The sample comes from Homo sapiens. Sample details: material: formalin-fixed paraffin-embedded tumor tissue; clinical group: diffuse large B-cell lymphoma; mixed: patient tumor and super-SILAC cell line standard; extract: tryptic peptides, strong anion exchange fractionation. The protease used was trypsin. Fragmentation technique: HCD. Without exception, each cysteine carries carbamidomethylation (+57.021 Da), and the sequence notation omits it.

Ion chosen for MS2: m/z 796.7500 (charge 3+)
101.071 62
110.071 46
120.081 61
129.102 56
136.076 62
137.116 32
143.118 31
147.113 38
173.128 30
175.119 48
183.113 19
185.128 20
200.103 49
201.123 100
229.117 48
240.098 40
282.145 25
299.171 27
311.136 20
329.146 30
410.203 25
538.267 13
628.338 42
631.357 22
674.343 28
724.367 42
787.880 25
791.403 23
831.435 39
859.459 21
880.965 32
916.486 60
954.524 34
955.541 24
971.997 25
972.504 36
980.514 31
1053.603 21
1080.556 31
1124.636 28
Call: EVAQQAVDADVHAVGISTLAAGHK picked at isotope +1
Assignment confidence: 90%
Also possible: none found
Mods: none
Molecular formula: C102H167N31O35
Intensity explained: 58%
Species: Homo sapiens
Precursor neutral mass: 2387.228 Da (M+1 peak)
Identified fragments:
101.071 62 Q immonium
110.071 46 H immonium
120.081 61 none
129.102 56 y1-H2O
136.076 62 none
137.116 32 none
143.118 31 none
147.113 38 y1
173.128 30 none
175.119 48 none
183.113 19 none
185.128 20 internal-LA
200.103 49 internal-AQ
201.123 100 a2
229.117 48 b2
240.098 40 none
282.145 25 b3-H2O
299.171 27 internal-VAQ
311.136 20 none
329.146 30 none
410.203 25 b4-H2O
538.267 13 b5-H2O
628.338 42 none
631.357 22 y13^2
674.343 28 none
724.367 42 none
787.880 25 none
791.403 23 none
831.435 39 y17^2
859.459 21 none
880.965 32 y18^2
916.486 60 y19^2
954.524 34 y10
955.541 24 none
971.997 25 y20-NH3^2
972.504 36 y20-NH3^2 13C
980.514 31 y20^2
1053.603 21 y11
1080.556 31 none
1124.636 28 y12